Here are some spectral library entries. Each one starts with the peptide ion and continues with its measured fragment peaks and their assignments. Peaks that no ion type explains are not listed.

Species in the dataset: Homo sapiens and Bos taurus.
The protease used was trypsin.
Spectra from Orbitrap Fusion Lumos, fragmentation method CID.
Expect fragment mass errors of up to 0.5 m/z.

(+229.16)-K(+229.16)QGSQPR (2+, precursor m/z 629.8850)
494.4(711) "b5^2"
544.2(226) "y5"
587.4(999) "b1"
588.3(230) "b1 13C"
672.3(264) "y6"
715.5(156) "b2"
859.4(163) "b4"
987.6(570) "b5"
P(correct): 0.98